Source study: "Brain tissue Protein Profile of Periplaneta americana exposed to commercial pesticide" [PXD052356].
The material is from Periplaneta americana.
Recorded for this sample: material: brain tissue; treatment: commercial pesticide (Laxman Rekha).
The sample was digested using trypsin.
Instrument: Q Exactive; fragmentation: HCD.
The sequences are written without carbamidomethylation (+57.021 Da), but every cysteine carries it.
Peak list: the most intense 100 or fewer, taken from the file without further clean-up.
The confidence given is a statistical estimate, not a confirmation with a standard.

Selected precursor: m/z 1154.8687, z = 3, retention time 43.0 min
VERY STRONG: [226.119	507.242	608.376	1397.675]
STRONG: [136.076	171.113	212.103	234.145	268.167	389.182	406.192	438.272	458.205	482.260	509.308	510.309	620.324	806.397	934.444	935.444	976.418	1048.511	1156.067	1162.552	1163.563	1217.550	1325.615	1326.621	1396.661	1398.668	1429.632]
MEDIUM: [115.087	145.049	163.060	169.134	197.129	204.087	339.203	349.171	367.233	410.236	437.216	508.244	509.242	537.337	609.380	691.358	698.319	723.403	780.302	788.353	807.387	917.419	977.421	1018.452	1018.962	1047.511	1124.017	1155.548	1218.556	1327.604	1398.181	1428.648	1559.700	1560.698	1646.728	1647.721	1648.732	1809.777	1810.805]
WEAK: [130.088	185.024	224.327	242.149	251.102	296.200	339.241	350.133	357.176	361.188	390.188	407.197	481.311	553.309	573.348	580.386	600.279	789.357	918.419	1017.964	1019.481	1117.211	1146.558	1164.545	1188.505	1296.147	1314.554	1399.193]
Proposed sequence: VAAPVAVDTDYDPNPQYSYAYDIQDALTGDSK
Confidence: very strong
Lower-ranked matches: none
Precursor error: +1.6 ppm
Matched intensity: 72%
Bond coverage: 24 of 31
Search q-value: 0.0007
Precursor neutral mass: 3461.584 Da
Ion assignments:
y1-NH3 130.088
imm(Y) 136.076
PV-CO internal 169.134
b2 171.113
PV internal 197.129
PN internal 212.103
PQ internal 226.119
y2 234.145
b3 242.149
YS internal 251.102
APV internal 268.167
b4 339.203
y3 349.171
AYD internal 350.133
DIQ internal 357.176
PVAV internal 367.233
PQY internal 389.182
PQY internal iso1 390.188
y4 406.192
y4 iso1 407.197
PNPQ internal 437.216
b5 438.272
a6 481.311
PVAVD internal 482.260
y5 507.242
y5 iso1 508.244
b6 509.308
b6 iso1 510.309
PNPQY internal 600.279
b7 608.376
b7 iso1 609.380
y6 620.324
y7 691.358
b8 723.403
y8 806.397
y9-NH3 917.419
y9-NH3 iso1 918.419
y9 934.444
y9 iso1 935.444
y18^2 1017.964
y10 1047.511
y11 1162.552
y11 iso1 1163.563
b12 1217.550
b12 iso1 1218.556
y12 1325.615
y12 iso1 1326.621
y13 1396.661
y13 iso1 1397.675
y13 iso2 1398.668
b14 1428.648
y14 1559.700
y14 iso1 1560.698
y15 1646.728
y15 iso1 1647.721
y15 iso2 1648.732
y16 1809.777